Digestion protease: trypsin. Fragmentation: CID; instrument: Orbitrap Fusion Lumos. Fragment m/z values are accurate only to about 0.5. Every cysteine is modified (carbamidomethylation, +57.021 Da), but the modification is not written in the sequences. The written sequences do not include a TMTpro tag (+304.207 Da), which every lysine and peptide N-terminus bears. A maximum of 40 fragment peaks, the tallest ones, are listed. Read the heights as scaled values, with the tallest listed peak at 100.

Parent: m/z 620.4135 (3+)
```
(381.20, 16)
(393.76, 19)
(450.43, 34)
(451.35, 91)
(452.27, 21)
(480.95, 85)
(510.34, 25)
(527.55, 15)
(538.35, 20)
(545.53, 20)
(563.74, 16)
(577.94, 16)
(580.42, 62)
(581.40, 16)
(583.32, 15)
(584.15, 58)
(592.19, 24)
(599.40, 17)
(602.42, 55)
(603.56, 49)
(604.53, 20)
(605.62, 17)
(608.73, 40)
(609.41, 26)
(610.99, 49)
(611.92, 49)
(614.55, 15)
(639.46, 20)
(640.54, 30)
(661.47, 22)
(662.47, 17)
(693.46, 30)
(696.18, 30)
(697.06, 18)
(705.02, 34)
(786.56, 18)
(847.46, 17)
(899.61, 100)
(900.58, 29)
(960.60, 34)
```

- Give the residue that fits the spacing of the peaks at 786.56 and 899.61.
  Gap 113.05: leucine or isoleucine (L/I), residue mass 113.08.

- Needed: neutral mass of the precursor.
  1858.219 Da, which is the difference m/z − 1.00728 multiplied by 3.

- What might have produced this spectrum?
  1) LLLAAIPGLLEK, probability 0.99

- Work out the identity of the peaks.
  451.35 y1 +K, 580.42 y2 +E, 693.46 y3 +L, 960.60 y6 +PGL, 480.95 y6^2+, 608.73 y9^2+ +AAI, 786.56 b5, 899.61 b6 +I, 450.43 b6^2+, 527.55 b8^2+ +PG, 584.15 b9^2+ +L, 640.54 b10^2+ +L, 705.02 b11^2+ +E, 599.40 y9-H2O^2+, 696.18 b11-H2O^2+, 614.55 p-H2O^3+, 452.27 y1 iso1, 581.40 y2 iso1, 900.58 b6 iso1